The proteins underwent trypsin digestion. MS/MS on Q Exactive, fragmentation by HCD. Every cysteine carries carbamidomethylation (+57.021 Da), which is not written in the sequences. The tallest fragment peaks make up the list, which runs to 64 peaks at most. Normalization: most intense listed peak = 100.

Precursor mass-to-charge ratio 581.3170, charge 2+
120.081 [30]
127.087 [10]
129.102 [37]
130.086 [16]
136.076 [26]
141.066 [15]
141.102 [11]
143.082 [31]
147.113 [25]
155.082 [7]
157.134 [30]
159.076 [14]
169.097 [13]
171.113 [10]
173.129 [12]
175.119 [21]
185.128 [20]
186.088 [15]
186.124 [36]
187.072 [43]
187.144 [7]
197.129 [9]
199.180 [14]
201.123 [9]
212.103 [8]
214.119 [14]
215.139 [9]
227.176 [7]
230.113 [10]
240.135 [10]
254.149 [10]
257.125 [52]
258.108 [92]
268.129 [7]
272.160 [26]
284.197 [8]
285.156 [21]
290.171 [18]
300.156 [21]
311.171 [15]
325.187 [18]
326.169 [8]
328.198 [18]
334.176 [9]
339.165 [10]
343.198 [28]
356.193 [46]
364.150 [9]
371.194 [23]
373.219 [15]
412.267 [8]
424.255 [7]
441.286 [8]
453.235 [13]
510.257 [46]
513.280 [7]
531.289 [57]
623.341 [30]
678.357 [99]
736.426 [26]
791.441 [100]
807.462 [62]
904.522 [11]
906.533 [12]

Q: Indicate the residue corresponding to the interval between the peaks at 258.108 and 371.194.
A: A gap of 113.086 fits leucine or isoleucine (L/I), residue mass 113.084.

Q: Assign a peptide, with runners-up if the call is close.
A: ADAIIFGTPTR (confidence 99%)

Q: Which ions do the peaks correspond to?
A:
immonium F: 120.081
a2: 159.076
y1: 175.119
b2: 187.072
a3: 230.113
b3: 258.108
int. DAI: 300.156
a4: 343.198
y3-NH3: 356.193
b4: 371.194
y3: 373.219
y5-H2O: 513.280
y5: 531.289
y6: 678.357
y7: 791.441
y8: 904.522

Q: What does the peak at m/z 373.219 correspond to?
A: m/z 373.219 is due to y3, that is, the last 3 residues (PTR), charge 1+.